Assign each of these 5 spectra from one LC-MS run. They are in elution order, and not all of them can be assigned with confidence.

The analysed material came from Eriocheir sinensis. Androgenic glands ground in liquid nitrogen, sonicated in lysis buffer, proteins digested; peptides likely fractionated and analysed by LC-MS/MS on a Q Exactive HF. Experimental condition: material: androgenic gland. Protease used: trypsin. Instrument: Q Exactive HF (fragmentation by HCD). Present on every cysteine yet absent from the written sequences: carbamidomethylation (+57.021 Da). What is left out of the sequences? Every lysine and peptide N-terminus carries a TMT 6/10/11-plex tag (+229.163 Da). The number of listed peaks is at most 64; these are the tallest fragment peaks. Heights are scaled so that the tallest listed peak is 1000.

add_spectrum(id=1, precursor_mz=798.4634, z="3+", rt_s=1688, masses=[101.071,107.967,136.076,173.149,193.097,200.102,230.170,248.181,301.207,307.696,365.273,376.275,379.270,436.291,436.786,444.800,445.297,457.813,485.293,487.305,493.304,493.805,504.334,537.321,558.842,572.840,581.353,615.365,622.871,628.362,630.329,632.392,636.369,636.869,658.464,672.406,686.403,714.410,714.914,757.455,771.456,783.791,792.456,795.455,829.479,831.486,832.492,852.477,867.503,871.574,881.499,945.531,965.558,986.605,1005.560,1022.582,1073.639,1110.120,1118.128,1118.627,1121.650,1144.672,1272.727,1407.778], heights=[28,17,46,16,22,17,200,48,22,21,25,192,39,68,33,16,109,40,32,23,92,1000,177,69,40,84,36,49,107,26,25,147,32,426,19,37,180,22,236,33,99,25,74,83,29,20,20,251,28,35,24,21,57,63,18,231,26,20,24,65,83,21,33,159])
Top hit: AKVNN[Deamidated]SAQVGLGYQQK, firm, 99%
Monoisotopic mass: 2392.3683 Da; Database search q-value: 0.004; Order not fixed by the main ion series: none
Peak labels: 101.07 -> immonium Q, 136.08 -> immonium Y, 200.10 -> internal AQ, 230.17 -> cleaved tag, 301.21 -> b1, 376.28 -> y1, 379.27 -> b3^2+, 436.29 -> b4^2+, 485.29 -> b5-NH3^2+, 487.31 -> y2-NH3, 493.81 -> b5^2+, 504.33 -> y2, 537.32 -> b6^2+, 572.84 -> b7^2+, 615.37 -> y3-NH3, 628.36 -> b8-NH3^2+, 632.39 -> y3, 636.87 -> b8^2+, 658.46 -> b2, 686.40 -> b9^2+, 714.91 -> b10^2+, 771.46 -> b11^2+, 792.46 -> parent-H2O^3+, 795.46 -> y4, 852.48 -> y5, 871.57 -> b4, 881.50 -> b13^2+, 945.53 -> b14^2+, 965.56 -> y6, 986.61 -> b5, 1005.56 -> y7-NH3, 1022.58 -> y7, 1073.64 -> b6, 1121.65 -> y8, 1144.67 -> b7, 1272.73 -> b8, 1407.78 -> y11

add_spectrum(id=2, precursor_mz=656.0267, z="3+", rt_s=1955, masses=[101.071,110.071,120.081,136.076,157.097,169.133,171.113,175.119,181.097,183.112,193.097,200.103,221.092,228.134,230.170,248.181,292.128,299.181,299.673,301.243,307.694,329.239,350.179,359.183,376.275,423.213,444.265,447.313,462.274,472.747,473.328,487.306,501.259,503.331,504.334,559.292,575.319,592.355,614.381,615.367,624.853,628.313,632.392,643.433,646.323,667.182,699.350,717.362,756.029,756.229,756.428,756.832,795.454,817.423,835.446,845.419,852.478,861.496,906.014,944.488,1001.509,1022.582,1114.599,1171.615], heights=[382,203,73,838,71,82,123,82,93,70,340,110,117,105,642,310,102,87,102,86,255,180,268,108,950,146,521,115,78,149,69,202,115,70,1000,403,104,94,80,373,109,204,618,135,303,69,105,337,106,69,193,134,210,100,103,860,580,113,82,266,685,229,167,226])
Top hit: VN[Deamidated]N[Deamidated]SAQVGLGYQQK, firm, 99%
Monoisotopic mass: 1965.0573 Da; Order not fixed by the main ion series: none
Peak labels: 101.07 -> immonium Q, 136.08 -> immonium Y, 157.10 -> internal VG, 171.11 -> internal GL, 193.10 -> internal GY-CO, 200.10 -> internal AQ, 221.09 -> internal GY, 228.13 -> internal QV, 230.17 -> cleaved tag, 292.13 -> internal YQ, 301.24 -> a1, 329.24 -> b1, 376.28 -> y1, 444.27 -> b2, 487.31 -> y2-NH3, 504.33 -> y2, 559.29 -> b3, 614.38 -> y3-H2O, 615.37 -> y3-NH3, 628.31 -> b4-H2O, 632.39 -> y3, 646.32 -> b4, 699.35 -> b5-H2O, 717.36 -> b5, 795.45 -> y4, 817.42 -> a6, 835.45 -> y5-NH3, 845.42 -> b6, 852.48 -> y5, 944.49 -> b7, 1001.51 -> b8, 1022.58 -> y7, 1114.60 -> b9, 1171.62 -> b10

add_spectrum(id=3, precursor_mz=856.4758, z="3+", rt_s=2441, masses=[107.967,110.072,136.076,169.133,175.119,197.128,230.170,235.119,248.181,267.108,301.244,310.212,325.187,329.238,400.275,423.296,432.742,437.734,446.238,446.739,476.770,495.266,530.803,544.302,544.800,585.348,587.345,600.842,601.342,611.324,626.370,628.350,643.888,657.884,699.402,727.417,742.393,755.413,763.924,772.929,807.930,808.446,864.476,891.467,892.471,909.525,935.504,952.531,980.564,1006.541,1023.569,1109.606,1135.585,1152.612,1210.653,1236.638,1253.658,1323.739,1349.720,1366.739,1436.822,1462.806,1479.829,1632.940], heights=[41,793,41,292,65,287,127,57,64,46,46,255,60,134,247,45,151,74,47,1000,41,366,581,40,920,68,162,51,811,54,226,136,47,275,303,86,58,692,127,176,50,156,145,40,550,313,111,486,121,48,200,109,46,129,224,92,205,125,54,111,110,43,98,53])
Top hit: GVPQIEVTFDIDANGIVHVSAR isolated at M+1, tentative, 40% / none of these, tentative, 60%
Peak labels: 110.07 -> immonium H, 175.12 -> y1, 230.17 -> cleaved tag, 476.77 -> y9^2+, 935.50 -> y9-NH3, 952.53 -> y9, 1006.54 -> y10-NH3, 1023.57 -> y10, 1152.61 -> b20-NH3^2+

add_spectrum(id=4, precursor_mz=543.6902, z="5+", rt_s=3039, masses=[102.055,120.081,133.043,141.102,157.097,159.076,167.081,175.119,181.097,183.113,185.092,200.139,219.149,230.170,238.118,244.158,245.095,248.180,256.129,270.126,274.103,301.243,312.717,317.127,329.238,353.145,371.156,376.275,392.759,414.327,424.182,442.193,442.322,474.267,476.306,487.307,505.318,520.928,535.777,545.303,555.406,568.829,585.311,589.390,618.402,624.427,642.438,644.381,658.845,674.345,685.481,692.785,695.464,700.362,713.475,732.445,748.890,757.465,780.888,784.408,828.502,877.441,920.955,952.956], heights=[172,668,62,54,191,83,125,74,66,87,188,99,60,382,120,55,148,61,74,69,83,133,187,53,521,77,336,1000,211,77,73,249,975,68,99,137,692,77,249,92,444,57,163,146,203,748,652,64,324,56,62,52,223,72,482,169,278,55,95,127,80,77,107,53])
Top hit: unassigned

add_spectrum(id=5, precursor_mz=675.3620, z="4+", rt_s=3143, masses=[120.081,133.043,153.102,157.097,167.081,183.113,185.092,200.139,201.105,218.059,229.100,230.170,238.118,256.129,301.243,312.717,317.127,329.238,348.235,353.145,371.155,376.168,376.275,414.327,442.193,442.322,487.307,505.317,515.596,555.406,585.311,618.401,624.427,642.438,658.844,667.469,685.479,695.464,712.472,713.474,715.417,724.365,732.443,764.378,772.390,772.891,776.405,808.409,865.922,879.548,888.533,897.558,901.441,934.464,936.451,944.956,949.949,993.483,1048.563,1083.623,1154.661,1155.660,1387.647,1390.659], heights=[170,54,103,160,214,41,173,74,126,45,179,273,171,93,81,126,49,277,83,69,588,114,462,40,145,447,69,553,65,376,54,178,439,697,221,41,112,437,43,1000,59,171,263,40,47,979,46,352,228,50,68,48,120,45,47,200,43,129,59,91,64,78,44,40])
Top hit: no peptide assigned